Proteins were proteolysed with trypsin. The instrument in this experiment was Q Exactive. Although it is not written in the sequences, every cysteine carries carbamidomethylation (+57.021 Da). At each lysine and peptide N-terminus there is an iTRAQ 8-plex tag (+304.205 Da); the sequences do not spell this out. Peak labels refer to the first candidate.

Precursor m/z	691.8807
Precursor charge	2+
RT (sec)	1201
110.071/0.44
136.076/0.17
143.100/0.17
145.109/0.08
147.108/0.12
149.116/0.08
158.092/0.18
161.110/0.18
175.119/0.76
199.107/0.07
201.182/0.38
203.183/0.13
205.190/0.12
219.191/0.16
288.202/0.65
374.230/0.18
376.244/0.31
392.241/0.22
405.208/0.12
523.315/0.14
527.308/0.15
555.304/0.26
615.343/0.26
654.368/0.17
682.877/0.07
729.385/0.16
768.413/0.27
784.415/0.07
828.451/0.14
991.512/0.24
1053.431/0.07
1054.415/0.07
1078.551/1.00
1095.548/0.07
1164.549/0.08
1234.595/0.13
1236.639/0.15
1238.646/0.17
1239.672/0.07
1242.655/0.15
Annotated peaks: 175.12 = y1; 288.20 = y2; 615.34 = y5; 729.39 = y6; 828.45 = y7; 991.51 = y8; 392.24 = b1; 555.30 = b2; 654.37 = b3; 768.41 = b4; 1095.55 = b7; 158.09 = y1-NH3; 527.31 = a2; 682.88 = prec-H2O++; 199.11 = int. PT; 136.08 = imm Y
Ranked matches:
1) SYVNPTELR | 0.99
Formula: C54[13C]7H99N16[15N]O19
Error: -2.9 ppm
Cleavages seen: 6 of 8
Measured neutral mass: 1381.747 Da